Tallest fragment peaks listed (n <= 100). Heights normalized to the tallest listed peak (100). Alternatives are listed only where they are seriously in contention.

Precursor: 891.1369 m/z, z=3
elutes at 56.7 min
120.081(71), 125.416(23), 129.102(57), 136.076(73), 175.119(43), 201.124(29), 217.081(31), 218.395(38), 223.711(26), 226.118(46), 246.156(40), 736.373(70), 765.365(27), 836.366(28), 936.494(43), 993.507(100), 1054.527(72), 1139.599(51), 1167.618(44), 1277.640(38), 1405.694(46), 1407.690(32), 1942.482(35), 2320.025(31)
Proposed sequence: ESGARPGQTVAIVGAGGGLGSLAQQYAR (90%)
PTMs: none
Error: +1.9 ppm
Share of listed intensity explained: 60%
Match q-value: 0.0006
Precursor neutral mass: 2670.389 Da
Order not shown by the fragments: E1-S2, G3-A11, G14-A15, G16-L19, S21-L22, A23-Y26
Fragment ions:
  136.076 imm Y
  175.119 y_1
  201.124 internal-TV
  217.081 b_2
  246.156 y_2
  736.373 y_6
  765.365 b_8-H2O
  936.494 y_8
  993.507 y_9
  1054.527 b_11
  1167.618 b_12
  1277.640 y_13
  1405.694 y_15

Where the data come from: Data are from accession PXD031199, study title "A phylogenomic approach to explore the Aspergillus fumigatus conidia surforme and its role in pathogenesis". Sample details: material: conidial surface peptides (trypsin shaving); medium: potato dextrose agar. Proteolytic enzyme: trypsin. The experiment used Q Exactive HF as its mass spectrometer.